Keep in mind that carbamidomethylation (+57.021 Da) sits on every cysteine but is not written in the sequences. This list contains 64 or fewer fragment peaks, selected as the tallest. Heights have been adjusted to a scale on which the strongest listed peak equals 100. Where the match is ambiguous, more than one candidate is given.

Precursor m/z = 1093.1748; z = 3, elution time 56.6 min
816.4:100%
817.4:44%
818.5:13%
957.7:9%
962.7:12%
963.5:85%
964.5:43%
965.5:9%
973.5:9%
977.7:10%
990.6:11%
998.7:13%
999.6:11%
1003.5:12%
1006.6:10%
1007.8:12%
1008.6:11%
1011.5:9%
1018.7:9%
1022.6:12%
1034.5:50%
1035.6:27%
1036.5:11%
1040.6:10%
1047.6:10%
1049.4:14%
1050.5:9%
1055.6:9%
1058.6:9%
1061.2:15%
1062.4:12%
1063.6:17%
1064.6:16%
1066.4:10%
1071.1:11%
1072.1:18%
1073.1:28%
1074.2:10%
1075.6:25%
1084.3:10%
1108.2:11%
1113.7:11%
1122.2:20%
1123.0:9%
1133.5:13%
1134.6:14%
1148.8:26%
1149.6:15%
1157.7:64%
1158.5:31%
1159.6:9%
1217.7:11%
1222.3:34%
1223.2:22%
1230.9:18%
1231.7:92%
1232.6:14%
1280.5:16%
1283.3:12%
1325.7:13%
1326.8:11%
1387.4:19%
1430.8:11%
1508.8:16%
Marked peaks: 816.4 y(8), 963.5 y(9) +F, 1034.5 y(10) +A, 1133.5 y(11) +V, 1073.1 b(19)^2, 1157.7 b(21)^2 +VA, 1231.7 b(22)^2 +F, 1387.4 b(25)^2 +PDV, 1430.8 b(26)^2 +S, 1508.8 b(28)^2 +GV, 1280.5 y(12) or b(23)^2, 817.4 y(8)+i, 964.5 y(9)+i, 1035.6 y(10)+i
Peptide: AQ[+0.9840]TFSGHEDALDDFGIYEFVAFPDVSGVSR
ID confidence: 0.20
Next best: AQTFSGHEDALDDFGIYEFVAFPDVSGVSR via the M+1 peak 0.15; something unlisted 0.65
Observed mass: 3276.503 Da

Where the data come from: Experimental condition: run type: standard; material: synthetic tryptic peptide pool. How were the spectra acquired? On Orbitrap Fusion ETD, using CID. Fragments were measured at unit resolution, so match them within 0.5 m/z. The peptides are synthetic standards.